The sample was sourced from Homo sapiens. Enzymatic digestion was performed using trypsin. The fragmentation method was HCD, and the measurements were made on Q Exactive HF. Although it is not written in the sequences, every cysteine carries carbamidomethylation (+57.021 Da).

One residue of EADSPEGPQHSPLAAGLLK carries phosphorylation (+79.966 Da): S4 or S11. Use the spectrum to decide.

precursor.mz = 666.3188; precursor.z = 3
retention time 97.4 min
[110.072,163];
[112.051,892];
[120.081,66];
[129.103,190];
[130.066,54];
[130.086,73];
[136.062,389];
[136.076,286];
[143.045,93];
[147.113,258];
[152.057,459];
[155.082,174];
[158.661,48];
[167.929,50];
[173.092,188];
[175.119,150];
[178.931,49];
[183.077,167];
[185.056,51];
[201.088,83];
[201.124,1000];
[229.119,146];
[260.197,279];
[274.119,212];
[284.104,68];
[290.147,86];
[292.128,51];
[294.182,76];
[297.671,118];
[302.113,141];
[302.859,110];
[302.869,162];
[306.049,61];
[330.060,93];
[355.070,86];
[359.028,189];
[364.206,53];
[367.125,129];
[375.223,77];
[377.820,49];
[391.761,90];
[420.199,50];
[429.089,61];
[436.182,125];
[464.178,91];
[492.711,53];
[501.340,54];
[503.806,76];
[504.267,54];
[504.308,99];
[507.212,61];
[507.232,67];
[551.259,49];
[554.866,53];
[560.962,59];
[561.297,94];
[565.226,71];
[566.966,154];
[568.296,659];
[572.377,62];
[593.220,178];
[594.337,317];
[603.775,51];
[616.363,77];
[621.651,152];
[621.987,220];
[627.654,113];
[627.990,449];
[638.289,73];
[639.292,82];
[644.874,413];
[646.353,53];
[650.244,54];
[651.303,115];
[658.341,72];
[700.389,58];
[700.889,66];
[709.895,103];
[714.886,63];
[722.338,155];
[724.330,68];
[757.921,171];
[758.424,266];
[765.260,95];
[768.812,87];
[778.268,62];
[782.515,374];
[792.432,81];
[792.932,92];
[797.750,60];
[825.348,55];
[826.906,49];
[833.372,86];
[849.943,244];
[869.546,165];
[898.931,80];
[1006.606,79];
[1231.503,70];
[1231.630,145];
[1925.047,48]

Modification site S4, peptide EADS[Phospho]PEGPQHSPLAAGLLK. Localization to S4 is in line with y13^2 at 644.874, y15^2 at 757.921 and y9 at 869.546; localization to S11 is not.

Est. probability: 99%
Labelled peaks: y1 at 147.113; y2 at 260.197; y5 at 501.340; y6 at 572.377; y8 at 782.515; y8^2 at 391.761; y9 at 869.546; y10 at 1006.606; y10^2 at 503.806; y12^2 at 616.363; y13^2 at 644.874; y15^2 at 757.921; y17^2 at 898.931; b2 at 201.088; y1-H2O at 129.103; y1-NH3 at 130.086; y14-H2O^2 at 700.389; y16-H3PO4^2 at 792.432; y17-H3PO4^2 at 849.943; b2-H2O at 183.077; a2 at 173.092; internal GPQH at 420.199; immonium H at 110.072; y14-H2O^2 13C at 700.889; y15^2 13C at 758.424; y16-H3PO4^2 13C at 792.932